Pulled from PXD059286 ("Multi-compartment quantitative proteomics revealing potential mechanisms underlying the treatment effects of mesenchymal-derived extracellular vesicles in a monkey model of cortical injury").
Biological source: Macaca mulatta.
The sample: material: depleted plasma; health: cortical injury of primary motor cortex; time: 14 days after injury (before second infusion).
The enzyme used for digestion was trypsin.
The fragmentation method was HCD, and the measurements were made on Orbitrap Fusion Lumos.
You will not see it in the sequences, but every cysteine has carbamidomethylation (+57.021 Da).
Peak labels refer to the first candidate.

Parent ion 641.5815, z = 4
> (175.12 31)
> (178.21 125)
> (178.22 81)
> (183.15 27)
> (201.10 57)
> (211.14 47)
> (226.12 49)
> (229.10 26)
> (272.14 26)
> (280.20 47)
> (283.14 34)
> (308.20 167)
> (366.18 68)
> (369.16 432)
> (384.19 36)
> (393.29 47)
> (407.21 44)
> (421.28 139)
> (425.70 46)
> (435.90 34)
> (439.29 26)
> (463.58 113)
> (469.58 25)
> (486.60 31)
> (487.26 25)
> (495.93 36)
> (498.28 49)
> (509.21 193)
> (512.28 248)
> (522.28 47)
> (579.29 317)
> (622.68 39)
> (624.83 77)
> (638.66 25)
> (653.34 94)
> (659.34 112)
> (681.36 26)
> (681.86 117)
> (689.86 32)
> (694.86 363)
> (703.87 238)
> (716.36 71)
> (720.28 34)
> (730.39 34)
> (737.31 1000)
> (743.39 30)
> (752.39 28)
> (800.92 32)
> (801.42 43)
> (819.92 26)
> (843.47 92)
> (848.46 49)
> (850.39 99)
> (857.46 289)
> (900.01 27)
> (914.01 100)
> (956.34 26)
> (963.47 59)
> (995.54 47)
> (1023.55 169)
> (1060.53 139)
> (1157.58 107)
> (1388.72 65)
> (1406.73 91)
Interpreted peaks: 175.12 -> y1 +R, 509.21 -> y4 +SCS, 737.31 -> y6 +PM, 369.16 -> y6 2+, 850.39 -> y7 +L, 425.70 -> y7 2+, 963.47 -> y8 +L, 1060.53 -> y9 +P, 1157.58 -> y10 +P, 579.29 -> y10 2+, 272.14 -> b2 +RD, 522.28 -> b4 +HL, 659.34 -> b5 +H, 716.36 -> b6 +G, 407.21 -> b7 2+ +P, 1023.55 -> b9 +PL, 512.28 -> b9 2+, 624.83 -> b11 2+ +PQ, 653.34 -> b12 2+ +G, 435.90 -> b12 3+, 1406.73 -> b13 +T, 703.87 -> b13 2+, 469.58 -> b13 3+, 752.39 -> b14 2+ +P, 800.92 -> b15 2+ +P, 857.46 -> b16 2+ +L, 914.01 -> b17 2+ +L, 720.28 -> y6-NH3, 1388.72 -> b13-H2O, 694.86 -> b13-H2O 2+, 743.39 -> b14-H2O 2+, 848.46 -> b16-H2O 2+, 183.15 -> PL-CO internal, 201.10 -> PM-CO internal, 211.14 -> PL internal, 226.12 -> PQ internal, 229.10 -> PM internal, 283.14 -> PQG internal, 308.20 -> PPL internal, 366.18 -> DHL internal, 384.19 -> PQGT internal, 421.28 -> PPLL internal, 801.42 -> b15 2+ 13C
Possible identities:
- RDHLHGPPLPQGTPPLLPMSCSR, very high, 99%
Formula: C111H179N35O31S2 | Monoisotopic mass: 2562.2948 Da | Mass error: +0.8 ppm | Share of listed intensity explained: 83% | Backbone bonds with an ion: 15 of 22